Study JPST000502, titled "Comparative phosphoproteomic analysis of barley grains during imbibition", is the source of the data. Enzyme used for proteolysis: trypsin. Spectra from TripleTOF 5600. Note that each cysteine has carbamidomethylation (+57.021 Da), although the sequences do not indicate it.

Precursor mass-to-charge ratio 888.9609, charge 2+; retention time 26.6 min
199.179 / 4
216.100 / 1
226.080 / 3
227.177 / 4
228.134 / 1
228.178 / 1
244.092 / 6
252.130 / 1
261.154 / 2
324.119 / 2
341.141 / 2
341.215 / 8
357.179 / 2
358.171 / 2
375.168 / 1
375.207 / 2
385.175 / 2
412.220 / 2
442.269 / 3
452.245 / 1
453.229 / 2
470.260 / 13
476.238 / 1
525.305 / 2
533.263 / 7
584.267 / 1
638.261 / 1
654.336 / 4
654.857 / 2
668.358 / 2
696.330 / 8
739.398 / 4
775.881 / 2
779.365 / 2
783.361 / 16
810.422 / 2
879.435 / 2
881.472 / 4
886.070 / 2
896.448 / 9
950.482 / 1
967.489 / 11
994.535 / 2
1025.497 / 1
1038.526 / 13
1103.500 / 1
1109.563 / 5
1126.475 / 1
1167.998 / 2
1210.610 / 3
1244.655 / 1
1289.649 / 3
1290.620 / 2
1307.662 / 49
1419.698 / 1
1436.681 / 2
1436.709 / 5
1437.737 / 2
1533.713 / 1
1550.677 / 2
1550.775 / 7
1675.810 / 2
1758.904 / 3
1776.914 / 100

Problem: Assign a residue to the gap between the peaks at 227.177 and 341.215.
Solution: The residue mass of asparagine (N) is 114.043, which matches the gap of 114.038.

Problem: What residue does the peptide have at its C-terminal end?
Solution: K (lysine).

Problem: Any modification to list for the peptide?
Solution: None.

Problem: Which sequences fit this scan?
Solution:
* IINEPTAAALSYGTNNK | very strong, 99%

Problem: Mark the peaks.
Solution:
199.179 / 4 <a2>
216.100 / 1 <internal TN>
226.080 / 3 <unassigned>
227.177 / 4 <b2>
228.134 / 1 <internal IN>
228.178 / 1 <b2 13C>
244.092 / 6 <internal NE>
252.130 / 1 <unassigned>
261.154 / 2 <y2>
324.119 / 2 <unassigned>
341.141 / 2 <unassigned>
341.215 / 8 <b3>
357.179 / 2 <internal INE>
358.171 / 2 <y3-NH3>
375.168 / 1 <unassigned>
375.207 / 2 <unassigned>
385.175 / 2 <unassigned>
412.220 / 2 <internal PTAAA>
442.269 / 3 <a4>
452.245 / 1 <b4-H2O>
453.229 / 2 <b4-NH3>
470.260 / 13 <b4>
476.238 / 1 <y4>
525.305 / 2 <internal PTAAAL>
533.263 / 7 <y5>
584.267 / 1 <unassigned>
638.261 / 1 <unassigned>
654.336 / 4 <y13++>
654.857 / 2 <unassigned>
668.358 / 2 <b6>
696.330 / 8 <y6>
739.398 / 4 <b7>
775.881 / 2 <y15++>
779.365 / 2 <unassigned>
783.361 / 16 <y7>
810.422 / 2 <b8>
879.435 / 2 <y8-NH3>
881.472 / 4 <b9>
886.070 / 2 <unassigned>
896.448 / 9 <y8>
950.482 / 1 <unassigned>
967.489 / 11 <y9>
994.535 / 2 <unassigned>
1025.497 / 1 <unassigned>
1038.526 / 13 <y10>
1103.500 / 1 <unassigned>
1109.563 / 5 <y11>
1126.475 / 1 <unassigned>
1167.998 / 2 <unassigned>
1210.610 / 3 <y12>
1244.655 / 1 <b12>
1289.649 / 3 <y13-H2O>
1290.620 / 2 <y13-NH3>
1307.662 / 49 <y13>
1419.698 / 1 <y14-NH3>
1436.681 / 2 <unassigned>
1436.709 / 5 <y14>
1437.737 / 2 <unassigned>
1533.713 / 1 <y15-NH3>
1550.677 / 2 <unassigned>
1550.775 / 7 <y15>
1675.810 / 2 <unassigned>
1758.904 / 3 <unassigned>
1776.914 / 100 <precursor>

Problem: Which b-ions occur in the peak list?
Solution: b2, b3, b4, b6, b7, b8, b9 and b12.